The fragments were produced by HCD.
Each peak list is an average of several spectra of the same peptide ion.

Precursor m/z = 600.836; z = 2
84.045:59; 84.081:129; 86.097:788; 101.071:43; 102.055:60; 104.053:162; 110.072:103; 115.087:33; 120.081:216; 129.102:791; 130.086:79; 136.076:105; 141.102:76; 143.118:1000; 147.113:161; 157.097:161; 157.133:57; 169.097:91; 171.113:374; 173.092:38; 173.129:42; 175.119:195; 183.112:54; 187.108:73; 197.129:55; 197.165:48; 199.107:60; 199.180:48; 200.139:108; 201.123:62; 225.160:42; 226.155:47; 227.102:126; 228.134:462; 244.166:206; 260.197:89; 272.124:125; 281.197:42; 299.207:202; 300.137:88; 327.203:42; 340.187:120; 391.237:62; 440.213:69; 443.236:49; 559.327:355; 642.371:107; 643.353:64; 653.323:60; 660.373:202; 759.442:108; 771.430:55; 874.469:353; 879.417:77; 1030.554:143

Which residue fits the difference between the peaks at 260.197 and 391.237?
Gap 131.040: methionine (M), residue mass 131.040.

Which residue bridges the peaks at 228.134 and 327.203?
Difference 99.069, in line with valine (V) (residue mass 99.068).

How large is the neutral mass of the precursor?
1199.657 Da, which is the difference m/z − 1.00728 multiplied by 2.

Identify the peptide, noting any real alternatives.
GIGVDVTPAMLK
Probability correct: 0.99
Lower-ranked matches: none in contention

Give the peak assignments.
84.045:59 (?); 84.081:129 (Imm-K-NH3); 86.097:788 (Imm-L/I); 101.071:43 (?); 102.055:60 (?); 104.053:162 (Imm-M); 110.072:103 (?); 115.087:33 (?); 120.081:216 (?); 129.102:791 (y1-H2O); 130.086:79 (y1-NH3); 136.076:105 (?); 141.102:76 (int. PA-CO); 143.118:1000 (a2); 147.113:161 (y1); 157.097:161 (int. GV); 157.133:57 (?); 169.097:91 (int. PA); 171.113:374 (b2); 173.092:38 (?); 173.129:42 (int. VT-CO); 175.119:195 (?); 183.112:54 (int. VT-H2O); 187.108:73 (?); 197.129:55 (?); 197.165:48 (?); 199.107:60 (int. TP); 199.180:48 (?); 200.139:108 (a3); 201.123:62 (int. VT); 225.160:42 (?); 226.155:47 (?); 227.102:126 (?); 228.134:462 (b3); 244.166:206 (?); 260.197:89 (y2); 272.124:125 (int. GVD); 281.197:42 (?); 299.207:202 (a4); 300.137:88 (int. PAM); 327.203:42 (b4); 340.187:120 (?); 391.237:62 (y3); 440.213:69 (?); 443.236:49 (?); 559.327:355 (y5); 642.371:107 (?); 643.353:64 (y6-NH3); 653.323:60 (?); 660.373:202 (y6); 759.442:108 (y7); 771.430:55 (?); 874.469:353 (y8); 879.417:77 (?); 1030.554:143 (y10)

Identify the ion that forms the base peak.
The m/z 143.118 peak is a2, meaning the first 2 residues (GI), charge 1+, minus CO.

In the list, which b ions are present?
b2, b3 and b4.

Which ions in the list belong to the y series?
y1, y2, y3, y5, y6, y7, y8 and y10.